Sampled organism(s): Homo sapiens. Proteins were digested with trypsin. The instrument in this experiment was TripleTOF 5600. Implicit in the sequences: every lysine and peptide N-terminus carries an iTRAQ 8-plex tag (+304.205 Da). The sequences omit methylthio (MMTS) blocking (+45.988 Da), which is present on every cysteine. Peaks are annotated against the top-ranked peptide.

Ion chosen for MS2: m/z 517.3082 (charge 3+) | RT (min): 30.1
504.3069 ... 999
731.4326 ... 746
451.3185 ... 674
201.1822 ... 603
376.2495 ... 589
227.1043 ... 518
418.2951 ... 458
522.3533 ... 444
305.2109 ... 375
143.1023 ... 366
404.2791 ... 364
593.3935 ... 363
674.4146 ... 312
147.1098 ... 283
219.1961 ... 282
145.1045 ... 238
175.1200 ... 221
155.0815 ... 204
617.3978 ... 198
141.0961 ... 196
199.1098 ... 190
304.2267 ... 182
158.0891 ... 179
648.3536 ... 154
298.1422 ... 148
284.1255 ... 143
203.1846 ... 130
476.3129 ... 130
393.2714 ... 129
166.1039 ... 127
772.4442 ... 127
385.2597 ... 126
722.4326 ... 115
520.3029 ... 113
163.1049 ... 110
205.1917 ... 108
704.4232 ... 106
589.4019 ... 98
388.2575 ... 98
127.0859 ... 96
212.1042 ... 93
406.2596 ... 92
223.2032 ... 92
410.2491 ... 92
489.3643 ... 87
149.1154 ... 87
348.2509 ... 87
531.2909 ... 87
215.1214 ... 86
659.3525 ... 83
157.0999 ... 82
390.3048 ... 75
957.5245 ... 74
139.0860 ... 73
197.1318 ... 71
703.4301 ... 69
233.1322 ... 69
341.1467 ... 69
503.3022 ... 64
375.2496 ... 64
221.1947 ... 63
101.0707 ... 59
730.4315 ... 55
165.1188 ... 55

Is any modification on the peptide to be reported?
No.

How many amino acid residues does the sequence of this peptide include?
It has 10 residues.

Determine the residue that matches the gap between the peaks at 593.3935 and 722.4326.
Taking the difference yields 129.0391, in agreement with glutamate (E), residue mass 129.0426.

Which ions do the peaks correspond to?
  451.3185 y1 +K
  522.3533 y2 +A
  593.3935 y3 +A
  722.4326 y4 +E
  410.2491 y5^2 +P
  376.2495 b1 +A
  504.3069 b2 +Q
  617.3978 b3 +L
  674.4146 b4 +G
  731.4326 b5 +G
  957.5245 b7 +PE
  704.4232 y4-18
  348.2509 a1
  476.3129 a2
  589.4019 a3
  212.1042 int(GGP)
  284.1255 int(GPE)
  298.1422 int(PEA)
  341.1467 int(GGPE)
  101.0707 imm Q
  305.2109 tag ion

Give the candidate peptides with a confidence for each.
AQLGGPEAAK
Confidence: 0.99

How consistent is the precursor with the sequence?
Theoretical m/z = 517.3101, thus error = -3.7 ppm.

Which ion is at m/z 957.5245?
Peak m/z 957.5245 -> b7: the first 7 residues (AQLGGPE), charge 1+.

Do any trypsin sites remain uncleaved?
Zero.